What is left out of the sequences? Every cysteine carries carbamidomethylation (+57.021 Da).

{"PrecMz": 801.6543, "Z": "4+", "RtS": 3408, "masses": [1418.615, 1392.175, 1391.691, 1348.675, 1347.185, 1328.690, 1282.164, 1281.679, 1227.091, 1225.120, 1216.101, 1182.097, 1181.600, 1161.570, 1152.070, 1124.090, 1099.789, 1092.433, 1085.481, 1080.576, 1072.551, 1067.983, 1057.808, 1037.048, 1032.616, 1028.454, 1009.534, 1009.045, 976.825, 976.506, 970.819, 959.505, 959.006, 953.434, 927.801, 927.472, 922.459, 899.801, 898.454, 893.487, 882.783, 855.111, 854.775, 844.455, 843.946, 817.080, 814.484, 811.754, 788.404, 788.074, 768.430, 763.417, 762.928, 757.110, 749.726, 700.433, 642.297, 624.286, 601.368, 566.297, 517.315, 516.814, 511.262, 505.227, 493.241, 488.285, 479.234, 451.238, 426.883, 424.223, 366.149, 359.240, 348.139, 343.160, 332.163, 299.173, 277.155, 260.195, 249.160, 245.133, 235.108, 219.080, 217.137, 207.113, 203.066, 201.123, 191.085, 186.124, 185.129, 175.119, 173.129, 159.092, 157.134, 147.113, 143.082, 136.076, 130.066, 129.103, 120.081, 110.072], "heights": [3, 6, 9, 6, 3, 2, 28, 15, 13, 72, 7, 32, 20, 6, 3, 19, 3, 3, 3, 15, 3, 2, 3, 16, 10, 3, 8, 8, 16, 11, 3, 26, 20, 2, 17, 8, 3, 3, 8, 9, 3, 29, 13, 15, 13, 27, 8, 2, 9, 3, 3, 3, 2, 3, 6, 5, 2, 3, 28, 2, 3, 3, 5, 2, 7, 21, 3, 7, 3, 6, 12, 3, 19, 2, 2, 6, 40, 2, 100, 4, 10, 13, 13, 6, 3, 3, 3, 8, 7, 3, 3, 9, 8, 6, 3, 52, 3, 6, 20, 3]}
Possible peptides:
1. YIFSMISDSSGVMVYGRYDQFLREVLK - very high, 99%
Formula: C146H223N35O42S2
Mass error: +1.5 ppm
From protein: Dystrobrevin alpha (DTNA, Q9Y4J8)
Protein positions: 150-176
Organism: Homo sapiens
Observed mass: 3202.588 Da
Peak identities: 147.113 -> y1, 260.195 -> y2, 1032.616 -> y8, 516.814 -> y8^2, 843.946 -> y13^2, 893.487 -> y14^2, 959.006 -> y15^2, 1037.048 -> y17^2, 1080.576 -> y18^2, 1124.090 -> y19^2, 749.726 -> y19^3, 1181.600 -> y20^2, 788.074 -> y20^3, 1225.120 -> y21^2, 817.080 -> y21^3, 1281.679 -> y22^2, 854.775 -> y22^3, 1347.185 -> y23^2, 898.454 -> y23^3, 927.472 -> y24^3, 277.155 -> b2, 424.223 -> b3, 511.262 -> b4, 642.297 -> b5, 1418.615 -> b13, 129.103 -> y1-18, 1216.101 -> y21-18^2, 493.241 -> b4-18, 624.286 -> b5-18, 249.160 -> a2, 173.129 -> int IS-28, 191.085 -> int SM-28, 201.123 -> int IS, 203.066 -> int SD, 207.113 -> int FS-28, 217.137 -> int MI-28, 219.080 -> int SM, 235.108 -> int FS, 245.133 -> int MI, 332.163 -> int SMI, 348.139 -> int FSM-18, 366.149 -> int FSM, 479.234 -> int IFSM, 120.081 -> immonium F, 136.076 -> immonium Y, 517.315 -> y8^2 M+1, 844.455 -> y13^2 M+1, 855.111 -> y22^3 M+1, 927.801 -> y24^3 M+1, 959.505 -> y15^2 M+1, 1182.097 -> y20^2 M+1

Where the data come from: Sample from Homo sapiens. The peptides come from proteins digested with trypsin. Fragmentation used: HCD.